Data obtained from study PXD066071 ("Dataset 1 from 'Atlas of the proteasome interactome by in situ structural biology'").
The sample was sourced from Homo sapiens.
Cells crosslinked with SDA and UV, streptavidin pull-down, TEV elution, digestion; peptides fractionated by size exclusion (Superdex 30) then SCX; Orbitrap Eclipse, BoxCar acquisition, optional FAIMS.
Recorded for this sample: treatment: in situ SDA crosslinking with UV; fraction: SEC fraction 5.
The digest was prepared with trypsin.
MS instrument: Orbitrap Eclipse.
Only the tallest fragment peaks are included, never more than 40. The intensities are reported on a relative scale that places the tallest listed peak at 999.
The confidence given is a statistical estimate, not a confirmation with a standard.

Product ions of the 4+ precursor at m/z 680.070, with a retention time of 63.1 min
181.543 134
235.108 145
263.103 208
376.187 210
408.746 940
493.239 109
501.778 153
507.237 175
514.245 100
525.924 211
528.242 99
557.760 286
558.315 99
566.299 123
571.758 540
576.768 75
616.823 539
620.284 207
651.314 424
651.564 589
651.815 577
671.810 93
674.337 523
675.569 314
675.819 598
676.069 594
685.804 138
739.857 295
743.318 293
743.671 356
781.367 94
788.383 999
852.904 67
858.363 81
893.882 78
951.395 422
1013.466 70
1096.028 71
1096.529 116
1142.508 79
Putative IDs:
1) DFLLPFLEEPMDTEADLQFRPR + a calcium ion in place of two protons (+37.947 Da) (site open), very likely
Neutral mass: 2716.251 Da
Identified fragments: 235.108 is a2, 263.103 is b2, 376.187 is b3, 408.746 is y6++, 501.778 is y8++, 525.924 is y13+++, 558.315 is y4-NH3, 566.299 is y9++, 616.823 is y10++, 651.314 is y21++++, 651.564 is y21++++ isotope, 651.815 is y21++++ 2nd isotope, 674.337 is y11++, 675.569 is prec-H2O++++, 675.819 is prec-NH3++++, 676.069 is prec-NH3++++ isotope, 739.857 is y12++, 743.671 is y18+++, 781.367 is y19+++, 788.383 is y13++, 852.904 is y14++, 1013.466 is b8, 1142.508 is b9